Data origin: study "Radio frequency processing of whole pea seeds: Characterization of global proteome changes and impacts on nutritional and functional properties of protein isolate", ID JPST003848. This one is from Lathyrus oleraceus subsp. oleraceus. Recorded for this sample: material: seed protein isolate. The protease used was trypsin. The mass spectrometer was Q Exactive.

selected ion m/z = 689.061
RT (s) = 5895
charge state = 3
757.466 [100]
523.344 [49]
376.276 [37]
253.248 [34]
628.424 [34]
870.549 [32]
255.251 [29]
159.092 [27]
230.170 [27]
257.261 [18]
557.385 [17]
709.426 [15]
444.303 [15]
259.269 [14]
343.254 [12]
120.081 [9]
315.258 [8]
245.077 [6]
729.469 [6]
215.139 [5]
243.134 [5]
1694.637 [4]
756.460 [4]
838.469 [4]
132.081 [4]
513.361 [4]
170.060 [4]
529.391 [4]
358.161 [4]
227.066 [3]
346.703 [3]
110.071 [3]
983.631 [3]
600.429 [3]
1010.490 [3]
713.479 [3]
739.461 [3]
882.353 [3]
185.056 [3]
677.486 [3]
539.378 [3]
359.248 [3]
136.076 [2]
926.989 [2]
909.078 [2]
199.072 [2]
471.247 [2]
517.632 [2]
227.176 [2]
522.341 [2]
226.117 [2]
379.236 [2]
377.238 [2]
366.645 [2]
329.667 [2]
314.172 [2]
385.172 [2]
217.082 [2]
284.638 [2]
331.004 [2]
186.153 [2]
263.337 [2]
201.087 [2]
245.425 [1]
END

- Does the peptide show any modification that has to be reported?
  Yes, specifically a TMT 6/10/11-plex tag on the N-terminus and a TMT 6/10/11-plex tag on K13.

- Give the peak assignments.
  {"376.28": "y1", "523.34": "y2", "709.43": "y3", "838.47": "y4", "343.25": "b1", "444.30": "b2", "557.39": "b3", "628.42": "b4", "757.47": "b5", "870.55": "b6", "983.63": "b7", "359.25": "y1-NH3", "346.70": "y3-NH3(2+)", "539.38": "b3-H2O", "739.46": "b5-H2O", "315.26": "a1", "529.39": "a3", "600.43": "a4", "729.47": "a5", "201.09": "internal AE", "215.14": "internal TI", "217.08": "internal ED-CO", "227.07": "internal ED-H2O", "227.18": "internal IL", "243.13": "internal EI", "245.08": "internal ED", "314.17": "internal IAE", "358.16": "internal LED", "471.25": "internal ILED", "120.08": "Imm-F", "159.09": "Imm-W", "230.17": "intact tag"}

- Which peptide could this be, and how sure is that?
  [+229.1629]-ITIAEILEDEWFK[+229.1629]
ID confidence: very high, 99%

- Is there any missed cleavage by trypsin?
  The peptide contains none.

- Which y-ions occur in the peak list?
  y1, y2, y3 and y4.

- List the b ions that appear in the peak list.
  b1, b2, b3, b4, b5, b6 and b7.

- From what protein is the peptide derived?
  non-specific serine/threonine protein kinase (KIW84_020682, A0A9D4Y801, Pisum sativum), residues 257 to 269.